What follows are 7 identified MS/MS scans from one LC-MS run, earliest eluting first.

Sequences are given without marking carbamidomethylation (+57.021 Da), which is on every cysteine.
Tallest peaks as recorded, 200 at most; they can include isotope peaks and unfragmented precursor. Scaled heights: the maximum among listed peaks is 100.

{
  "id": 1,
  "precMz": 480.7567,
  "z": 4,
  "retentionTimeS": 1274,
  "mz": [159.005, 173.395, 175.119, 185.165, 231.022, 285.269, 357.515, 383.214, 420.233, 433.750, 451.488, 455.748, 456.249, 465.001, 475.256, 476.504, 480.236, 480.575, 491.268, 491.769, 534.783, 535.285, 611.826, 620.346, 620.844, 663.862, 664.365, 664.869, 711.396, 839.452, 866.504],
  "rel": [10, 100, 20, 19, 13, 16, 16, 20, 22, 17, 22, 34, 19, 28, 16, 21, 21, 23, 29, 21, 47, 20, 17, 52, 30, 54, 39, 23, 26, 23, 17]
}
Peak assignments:
175.119 y1+
383.214 y3+
420.233 y8++
455.748 y9++
456.249 y9++ isotope
476.504 prec-NH3++++
491.268 y10++
491.769 y10++ isotope
534.783 y11++
535.285 y11++ isotope
611.826 y13-H2O++
711.396 y6+
839.452 y8+
Call: VGHITATATSAAGASQLAHR
Reliability: high, 90%
Elemental formula: C80H134N28O27; Calculated mass: 1918.9973 Da; Mass error: +0.2 ppm

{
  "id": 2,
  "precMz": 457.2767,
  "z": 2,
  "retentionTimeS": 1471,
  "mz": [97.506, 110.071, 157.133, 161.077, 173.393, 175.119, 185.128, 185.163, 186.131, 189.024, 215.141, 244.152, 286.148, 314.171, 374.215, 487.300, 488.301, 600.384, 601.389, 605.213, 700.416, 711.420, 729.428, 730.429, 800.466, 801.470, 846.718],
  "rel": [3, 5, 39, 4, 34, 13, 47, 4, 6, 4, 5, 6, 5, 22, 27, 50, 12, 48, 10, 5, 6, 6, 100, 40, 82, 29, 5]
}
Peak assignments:
157.133 a2+
175.119 y1+
185.128 b2+
186.131 b2+ isotope
244.152 y4++
286.148 y2-NH3+
314.171 b3+
374.215 y3+
487.300 y4+
488.301 y4+ isotope
600.384 y5+
601.389 y5+ isotope
711.420 y6-H2O+
729.428 y6+
730.429 y6+ isotope
800.466 y7+
801.470 y7+ isotope
Call: IAEILAQR
Reliability: very high, 99%
Elemental formula: C40H72N12O12; Calculated mass: 912.5393 Da; Mass error: -0.5 ppm

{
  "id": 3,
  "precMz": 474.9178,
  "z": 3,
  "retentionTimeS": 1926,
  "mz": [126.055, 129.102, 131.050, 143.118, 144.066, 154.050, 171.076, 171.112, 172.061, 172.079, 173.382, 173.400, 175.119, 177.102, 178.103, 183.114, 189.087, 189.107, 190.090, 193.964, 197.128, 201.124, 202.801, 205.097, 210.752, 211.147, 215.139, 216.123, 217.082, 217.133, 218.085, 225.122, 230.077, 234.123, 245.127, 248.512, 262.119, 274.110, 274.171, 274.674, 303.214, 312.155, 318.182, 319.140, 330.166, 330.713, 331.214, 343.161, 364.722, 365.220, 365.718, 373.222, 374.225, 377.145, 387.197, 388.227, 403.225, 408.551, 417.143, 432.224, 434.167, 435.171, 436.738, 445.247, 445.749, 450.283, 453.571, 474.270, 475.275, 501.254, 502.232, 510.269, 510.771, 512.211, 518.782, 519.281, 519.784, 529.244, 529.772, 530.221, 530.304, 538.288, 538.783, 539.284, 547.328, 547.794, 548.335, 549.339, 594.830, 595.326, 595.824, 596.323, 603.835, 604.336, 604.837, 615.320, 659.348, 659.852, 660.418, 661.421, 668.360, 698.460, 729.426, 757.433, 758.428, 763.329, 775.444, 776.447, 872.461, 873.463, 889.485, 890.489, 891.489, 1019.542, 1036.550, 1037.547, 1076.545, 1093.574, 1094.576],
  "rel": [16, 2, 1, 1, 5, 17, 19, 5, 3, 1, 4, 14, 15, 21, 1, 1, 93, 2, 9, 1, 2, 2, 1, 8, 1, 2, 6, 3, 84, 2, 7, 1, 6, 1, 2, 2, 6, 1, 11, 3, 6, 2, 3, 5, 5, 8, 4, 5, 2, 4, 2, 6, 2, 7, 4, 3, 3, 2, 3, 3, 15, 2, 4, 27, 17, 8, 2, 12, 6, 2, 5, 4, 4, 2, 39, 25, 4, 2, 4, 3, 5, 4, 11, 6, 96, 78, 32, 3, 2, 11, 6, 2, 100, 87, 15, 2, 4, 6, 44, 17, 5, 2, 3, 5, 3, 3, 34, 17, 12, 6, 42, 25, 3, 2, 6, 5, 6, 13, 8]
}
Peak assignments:
143.118 internal LG-CO
171.112 internal LG
175.119 y1+
177.102 internal GF-CO
178.103 internal GF-CO isotope
189.087 a2+
190.090 a2+ isotope
205.097 internal GF
217.082 b2+
217.133 y3-NH3++
218.085 b2+ isotope
230.077 internal ND
234.123 internal FN-CO
245.127 internal PF
262.119 internal FN
274.171 y4++
274.674 y4++ isotope
303.214 y2+
312.155 b3-H2O+
318.182 internal LGF
319.140 internal GFN
330.166 b3+
330.713 y5++
331.214 y5++ isotope
343.161 internal NDL
373.222 internal PFK
374.225 internal PFK isotope
377.145 internal FND
388.227 y6++
432.224 internal LGFN
434.167 internal GFND
435.171 internal GFND isotope
436.738 y7-NH3++
445.247 y7++
445.749 y7++ isotope
450.283 y3+
510.269 y8-NH3++
510.771 y8-NH3++ isotope
518.782 y8++
519.281 y8++ isotope
519.784 y8++ 2nd isotope
530.304 y4-NH3+
538.288 y9-H2O++
538.783 y9-NH3++
539.284 y9-NH3++ isotope
594.830 y10-H2O++
595.326 y10-NH3++
595.824 y10-NH3++ isotope
596.323 y10-NH3++ 2nd isotope
603.835 y10++
604.336 y10++ isotope
604.837 y10++ 2nd isotope
659.348 y11-H2O++
659.852 y11-H2O++ isotope
660.418 y5+
661.421 y5+ isotope
668.360 y11++
757.433 y6-H2O+
763.329 b7+
775.444 y6+
776.447 y6+ isotope
872.461 y7-NH3+
873.463 y7-NH3+ isotope
889.485 y7+
890.489 y7+ isotope
891.489 y7+ 2nd isotope
1036.550 y8+
1037.547 y8+ isotope
1076.545 y9-NH3+
1093.574 y9+
1094.576 y9+ isotope
Call: SELGFNDLPFKR
Reliability: very high, 99%
Elemental formula: C65H99N17O19; Calculated mass: 1421.7303 Da; Mass error: +0.9 ppm

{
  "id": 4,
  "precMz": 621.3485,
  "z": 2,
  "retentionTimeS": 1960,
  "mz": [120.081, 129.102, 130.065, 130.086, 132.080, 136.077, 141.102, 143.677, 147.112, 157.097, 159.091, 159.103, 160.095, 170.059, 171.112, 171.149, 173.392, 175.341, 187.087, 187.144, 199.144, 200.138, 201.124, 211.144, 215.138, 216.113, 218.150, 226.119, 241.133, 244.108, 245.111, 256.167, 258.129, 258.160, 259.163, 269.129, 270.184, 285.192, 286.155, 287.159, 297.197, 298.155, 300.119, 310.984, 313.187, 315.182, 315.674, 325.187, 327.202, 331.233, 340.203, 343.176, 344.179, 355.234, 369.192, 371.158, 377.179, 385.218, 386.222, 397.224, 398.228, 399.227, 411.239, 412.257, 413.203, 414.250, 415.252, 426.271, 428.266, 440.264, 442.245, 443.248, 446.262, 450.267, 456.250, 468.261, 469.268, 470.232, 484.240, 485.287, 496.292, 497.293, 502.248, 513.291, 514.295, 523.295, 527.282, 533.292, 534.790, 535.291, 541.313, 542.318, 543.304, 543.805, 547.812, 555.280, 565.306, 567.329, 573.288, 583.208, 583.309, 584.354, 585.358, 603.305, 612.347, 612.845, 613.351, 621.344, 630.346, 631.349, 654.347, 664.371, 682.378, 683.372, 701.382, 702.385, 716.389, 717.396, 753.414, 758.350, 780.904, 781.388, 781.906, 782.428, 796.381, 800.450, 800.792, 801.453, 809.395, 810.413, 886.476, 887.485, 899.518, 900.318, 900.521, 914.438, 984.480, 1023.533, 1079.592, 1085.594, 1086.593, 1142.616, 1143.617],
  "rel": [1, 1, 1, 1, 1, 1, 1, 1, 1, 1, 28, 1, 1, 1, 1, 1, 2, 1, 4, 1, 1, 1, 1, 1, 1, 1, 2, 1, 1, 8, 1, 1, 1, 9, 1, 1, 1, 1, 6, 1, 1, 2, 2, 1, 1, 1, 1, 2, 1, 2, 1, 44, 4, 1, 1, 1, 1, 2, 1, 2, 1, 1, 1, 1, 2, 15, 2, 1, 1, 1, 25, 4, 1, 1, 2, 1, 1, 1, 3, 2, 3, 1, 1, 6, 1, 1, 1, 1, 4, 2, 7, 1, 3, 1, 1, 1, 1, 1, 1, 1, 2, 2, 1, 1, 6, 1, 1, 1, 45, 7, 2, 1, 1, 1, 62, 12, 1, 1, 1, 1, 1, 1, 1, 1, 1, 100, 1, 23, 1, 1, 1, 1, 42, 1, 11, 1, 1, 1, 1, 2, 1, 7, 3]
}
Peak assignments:
129.102 a2+
130.086 y1-NH3+
147.112 y1+
157.097 b2+
159.091 immonium W
160.095 immonium W isotope
171.112 internal VA
171.149 internal VV-CO
199.144 internal VV
200.138 y2-H2O+
201.124 y2-NH3+
216.113 internal GW-CO
218.150 y2+
244.108 internal GW
245.111 internal GW isotope
258.160 internal WV-CO
259.163 internal WV-CO isotope
286.155 internal WV
287.159 internal WV isotope
300.119 internal PSD
315.182 a3+
315.674 y6++
331.233 y3+
343.176 b3+
344.179 b3+ isotope
371.158 internal APSD
413.203 internal PSDI
414.250 a4+
415.252 a4+ isotope
442.245 b4+
443.248 b4+ isotope
446.262 y4+
450.267 y9++
484.240 internal PSDIA
533.292 y5+
534.790 y10-NH3++
535.291 y10-NH3++ isotope
541.313 b5+
542.318 b5+ isotope
543.304 y10++
543.805 y10++ isotope
584.354 a6+
585.358 a6+ isotope
612.347 b6+
613.351 b6+ isotope
621.344 prec++
630.346 y6+
631.349 y6+ isotope
683.372 y7-H2O+
701.382 y7+
702.385 y7+ isotope
800.450 y8+
801.453 y8+ isotope
899.518 y9+
900.521 y9+ isotope
1085.594 y10+
1086.593 y10+ isotope
1142.616 y11+
1143.617 y11+ isotope
Call: VGWVVAPSDIAK
Reliability: very high, 99%
Elemental formula: C58H92N14O16; Calculated mass: 1240.6816 Da; Mass error: +0.7 ppm

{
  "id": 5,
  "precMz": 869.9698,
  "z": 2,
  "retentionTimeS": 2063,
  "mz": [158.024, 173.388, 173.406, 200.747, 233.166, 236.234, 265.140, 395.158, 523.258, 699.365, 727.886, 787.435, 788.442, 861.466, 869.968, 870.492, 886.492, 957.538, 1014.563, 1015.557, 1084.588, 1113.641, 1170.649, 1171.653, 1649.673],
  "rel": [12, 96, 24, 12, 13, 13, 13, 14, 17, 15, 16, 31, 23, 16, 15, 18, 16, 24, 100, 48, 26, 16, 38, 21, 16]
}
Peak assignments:
787.435 y7+
788.442 y7+ isotope
861.466 prec-NH3++
869.968 prec++
886.492 y8+
957.538 y9+
1014.563 y10+
1015.557 y10+ isotope
1113.641 y11+
1170.649 y12+
1171.653 y12+ isotope
Call: LATGPEGVGAVSLDLSPR
Reliability: high, 90%
Elemental formula: C75H127N21O26; Calculated mass: 1737.9261 Da; Mass error: -0.6 ppm

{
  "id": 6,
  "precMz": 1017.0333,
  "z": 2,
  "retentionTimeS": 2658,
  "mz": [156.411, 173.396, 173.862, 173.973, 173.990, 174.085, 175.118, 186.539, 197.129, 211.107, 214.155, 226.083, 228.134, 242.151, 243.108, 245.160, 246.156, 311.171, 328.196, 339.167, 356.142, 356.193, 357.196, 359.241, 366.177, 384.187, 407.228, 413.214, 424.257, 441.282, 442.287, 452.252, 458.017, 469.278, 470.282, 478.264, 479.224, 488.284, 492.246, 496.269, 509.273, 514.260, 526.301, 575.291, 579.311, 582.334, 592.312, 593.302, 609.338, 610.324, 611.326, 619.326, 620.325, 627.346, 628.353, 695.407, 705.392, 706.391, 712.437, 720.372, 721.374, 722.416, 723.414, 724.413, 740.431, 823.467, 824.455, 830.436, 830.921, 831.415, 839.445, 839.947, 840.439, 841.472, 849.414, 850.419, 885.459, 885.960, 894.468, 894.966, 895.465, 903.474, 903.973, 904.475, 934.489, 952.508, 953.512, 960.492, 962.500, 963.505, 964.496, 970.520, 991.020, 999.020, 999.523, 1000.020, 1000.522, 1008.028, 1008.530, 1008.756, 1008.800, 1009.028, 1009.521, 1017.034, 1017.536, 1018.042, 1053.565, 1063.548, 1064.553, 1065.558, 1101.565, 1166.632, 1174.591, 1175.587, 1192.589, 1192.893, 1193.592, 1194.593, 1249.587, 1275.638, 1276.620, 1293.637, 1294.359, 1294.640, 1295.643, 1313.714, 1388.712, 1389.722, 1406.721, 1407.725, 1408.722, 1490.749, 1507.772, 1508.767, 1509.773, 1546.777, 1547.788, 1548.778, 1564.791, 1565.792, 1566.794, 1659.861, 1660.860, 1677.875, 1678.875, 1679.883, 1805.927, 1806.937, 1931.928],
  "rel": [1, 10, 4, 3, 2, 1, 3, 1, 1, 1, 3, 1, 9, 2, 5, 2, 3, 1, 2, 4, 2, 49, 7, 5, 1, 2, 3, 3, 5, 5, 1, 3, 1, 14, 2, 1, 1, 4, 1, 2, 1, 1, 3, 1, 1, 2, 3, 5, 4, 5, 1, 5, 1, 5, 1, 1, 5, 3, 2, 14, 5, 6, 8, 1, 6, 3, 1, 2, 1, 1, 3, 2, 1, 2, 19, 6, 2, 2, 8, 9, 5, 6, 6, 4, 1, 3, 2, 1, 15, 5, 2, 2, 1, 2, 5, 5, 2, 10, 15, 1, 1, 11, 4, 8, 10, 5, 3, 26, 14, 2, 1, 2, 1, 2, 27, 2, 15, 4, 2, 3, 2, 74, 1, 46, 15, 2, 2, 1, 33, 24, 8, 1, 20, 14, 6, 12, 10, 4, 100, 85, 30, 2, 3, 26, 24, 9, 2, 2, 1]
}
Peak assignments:
175.118 y1+
211.107 b2-NH3+
214.155 internal QI-CO
228.134 b2+
242.151 internal QI
243.108 internal NQ
246.156 y2+
328.196 a3+
339.167 b3-NH3+
356.193 b3+
357.196 b3+ isotope
359.241 y3+
413.214 internal NQIG
441.282 a4+
442.287 a4+ isotope
452.252 b4-NH3+
469.278 b4+
470.282 b4+ isotope
488.284 y4+
509.273 b5-NH3+
526.301 b5+
609.338 b6-H2O+
610.324 b6-NH3+
611.326 b6-NH3+ isotope
619.326 y5+
620.325 y5+ isotope
627.346 b6+
628.353 b6+ isotope
712.437 a7+
720.372 y6+
721.374 y6+ isotope
722.416 b7-H2O+
740.431 b7+
823.467 b8-H2O+
824.455 b8-NH3+
830.436 y15-H2O++
830.921 y15-NH3++
831.415 y15-NH3++ isotope
839.445 y15++
839.947 y15++ isotope
841.472 b8+
849.414 y7+
850.419 y7+ isotope
894.468 y16-H2O++
894.966 y16-H2O++ isotope
895.465 y16-H2O++ 2nd isotope
903.474 y16++
903.973 y16++ isotope
904.475 y16++ 2nd isotope
952.508 b9-H2O+
953.512 b9-H2O+ isotope
960.492 y17++
962.500 y8+
963.505 y8+ isotope
970.520 b9+
1008.028 prec-H2O++
1008.530 prec-NH3++
1009.028 prec-NH3++ isotope
1009.521 prec-NH3++ 2nd isotope
1017.034 prec++
1017.536 prec++ isotope
1018.042 prec++ 2nd isotope
1053.565 b10-H2O+
1063.548 y9+
1064.553 y9+ isotope
1065.558 y9+ 2nd isotope
1192.589 y10+
1193.592 y10+ isotope
1194.593 y10+ 2nd isotope
1275.638 y11-H2O+
1276.620 y11-NH3+
1293.637 y11+
1294.640 y11+ isotope
1295.643 y11+ 2nd isotope
1388.712 y12-H2O+
1389.722 y12-H2O+ isotope
1406.721 y12+
1407.725 y12+ isotope
1408.722 y12+ 2nd isotope
1490.749 y13-NH3+
1507.772 y13+
1508.767 y13+ isotope
1509.773 y13+ 2nd isotope
1546.777 y14-H2O+
1547.788 y14-H2O+ isotope
1548.778 y14-H2O+ 2nd isotope
1564.791 y14+
1565.792 y14+ isotope
1566.794 y14+ 2nd isotope
1659.861 y15-H2O+
1660.860 y15-H2O+ isotope
1677.875 y15+
1678.875 y15+ isotope
1679.883 y15+ 2nd isotope
1805.927 y16+
1806.937 y16+ isotope
Call: LNQIGTLTETLETMELAR
Reliability: very high, 99%
Elemental formula: C86H149N23O31S; Calculated mass: 2032.0511 Da; Mass error: +0.5 ppm

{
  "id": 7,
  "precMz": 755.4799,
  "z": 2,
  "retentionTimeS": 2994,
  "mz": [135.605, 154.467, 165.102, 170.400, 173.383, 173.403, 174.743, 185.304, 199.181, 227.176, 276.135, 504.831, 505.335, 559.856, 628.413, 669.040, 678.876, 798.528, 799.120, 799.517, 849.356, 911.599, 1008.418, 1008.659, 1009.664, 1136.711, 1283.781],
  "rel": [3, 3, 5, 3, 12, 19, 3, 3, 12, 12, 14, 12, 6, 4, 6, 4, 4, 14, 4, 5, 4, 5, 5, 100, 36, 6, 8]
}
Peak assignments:
199.181 a2+
227.176 b2+
276.135 internal FQ
504.831 y10++
505.335 y10++ isotope
628.413 y6+
798.528 y8+
911.599 y9+
1008.659 y10+
1009.664 y10+ isotope
1136.711 y11+
1283.781 y12+
Call: LIFQPIGLLAAVVR
Reliability: high, 90%
Elemental formula: C73H124N18O16; Calculated mass: 1508.9443 Da; Mass error: +0.6 ppm

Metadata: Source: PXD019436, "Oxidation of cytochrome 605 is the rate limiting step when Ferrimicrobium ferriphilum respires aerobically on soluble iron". Species: Ferrimicrobium acidiphilum DSM 19497. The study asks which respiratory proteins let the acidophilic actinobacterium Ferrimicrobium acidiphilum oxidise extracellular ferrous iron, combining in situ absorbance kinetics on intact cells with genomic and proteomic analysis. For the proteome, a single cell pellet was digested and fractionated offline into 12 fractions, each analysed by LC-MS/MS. Conditions of this sample: run type: fraction series; strain: DSM 19497; material: cells; fraction: basic reverse phase fraction 11. Proteolytic enzyme: trypsin. Acquired on Orbitrap Fusion with HCD.